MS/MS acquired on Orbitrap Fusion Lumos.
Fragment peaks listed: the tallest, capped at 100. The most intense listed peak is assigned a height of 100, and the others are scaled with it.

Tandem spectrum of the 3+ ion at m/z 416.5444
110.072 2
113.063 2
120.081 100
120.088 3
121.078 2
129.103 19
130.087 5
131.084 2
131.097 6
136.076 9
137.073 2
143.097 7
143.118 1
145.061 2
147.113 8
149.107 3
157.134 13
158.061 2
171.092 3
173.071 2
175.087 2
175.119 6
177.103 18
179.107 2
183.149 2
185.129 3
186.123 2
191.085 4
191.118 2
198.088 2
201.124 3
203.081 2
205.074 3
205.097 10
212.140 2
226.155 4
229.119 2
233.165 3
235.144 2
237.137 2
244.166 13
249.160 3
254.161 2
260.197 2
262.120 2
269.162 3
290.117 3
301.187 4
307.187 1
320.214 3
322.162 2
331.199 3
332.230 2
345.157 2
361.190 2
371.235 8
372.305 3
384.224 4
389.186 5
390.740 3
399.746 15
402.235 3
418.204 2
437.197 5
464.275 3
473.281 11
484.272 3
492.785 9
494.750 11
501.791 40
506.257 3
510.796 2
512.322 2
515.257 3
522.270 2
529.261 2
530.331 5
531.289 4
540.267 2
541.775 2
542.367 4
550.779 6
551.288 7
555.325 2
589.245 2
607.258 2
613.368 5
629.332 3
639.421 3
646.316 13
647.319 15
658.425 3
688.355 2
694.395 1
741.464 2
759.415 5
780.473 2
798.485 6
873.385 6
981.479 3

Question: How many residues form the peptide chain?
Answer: Residue count: 11.

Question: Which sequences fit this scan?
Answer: FGFGT(ph)KKASPK (0.99)

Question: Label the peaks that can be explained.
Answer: 120.081: imm F; 129.103: y1-H2O; 130.087: y1-NH3; 147.113: y1; 177.103: a2; 205.097: b2; 226.155: y2-H2O; 244.166: y2; 262.120: GFG internal; 331.199: y3; 371.235: y7-H3PO4++; 384.224: y4-H2O; 399.746: y8-H3PO4++; 402.235: y4; 473.281: y9-H3PO4++; 501.791: y10-H3PO4++; 512.322: y5-H2O; 522.270: y9++; 530.331: y5; 541.775: y10-H2O++; 550.779: y10++; 551.288: y10++ isotope; 658.425: y6; 741.464: y7-H3PO4; 798.485: y8-H3PO4